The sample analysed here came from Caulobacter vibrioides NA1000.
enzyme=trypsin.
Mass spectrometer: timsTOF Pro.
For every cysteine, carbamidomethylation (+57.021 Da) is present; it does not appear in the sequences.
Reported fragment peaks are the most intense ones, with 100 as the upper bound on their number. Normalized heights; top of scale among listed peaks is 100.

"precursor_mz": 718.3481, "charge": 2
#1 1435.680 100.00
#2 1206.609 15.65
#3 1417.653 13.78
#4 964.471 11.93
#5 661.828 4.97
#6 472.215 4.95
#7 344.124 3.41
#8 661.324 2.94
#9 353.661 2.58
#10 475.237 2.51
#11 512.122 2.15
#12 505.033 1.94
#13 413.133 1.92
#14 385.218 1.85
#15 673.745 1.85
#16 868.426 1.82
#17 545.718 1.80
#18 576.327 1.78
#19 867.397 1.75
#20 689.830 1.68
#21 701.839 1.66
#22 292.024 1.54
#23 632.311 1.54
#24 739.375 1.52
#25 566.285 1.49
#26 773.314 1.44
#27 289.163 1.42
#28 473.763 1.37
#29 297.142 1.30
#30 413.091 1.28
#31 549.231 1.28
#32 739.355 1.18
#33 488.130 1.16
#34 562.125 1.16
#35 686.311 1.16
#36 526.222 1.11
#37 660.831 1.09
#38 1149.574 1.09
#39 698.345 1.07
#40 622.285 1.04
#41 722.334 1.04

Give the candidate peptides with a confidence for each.
GGN(deam)GGKPQQHNANR (confidence 95%)

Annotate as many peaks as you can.
y2+: 289.163
y6+: 739.355
y8+: 964.471
y10+: 1149.574
y11+: 1206.609
y12++: 661.324
y13++: 689.830
b5+: 344.124
b6+: 472.215
y6-NH3+: 722.334
b13-H2O++: 622.285
p+: 1435.680

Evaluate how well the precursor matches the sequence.
The error is +7.2 ppm relative to the theoretical m/z of 718.3429.

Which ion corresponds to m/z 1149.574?
m/z: 1149.574 | Ion: y10+ | Description: the last 10 residues (GKPQQHNANR), charge 1+

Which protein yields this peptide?
DUF4167 domain-containing protein (CCNA_00920, A0A0H3C6N5), residues 17 to 30.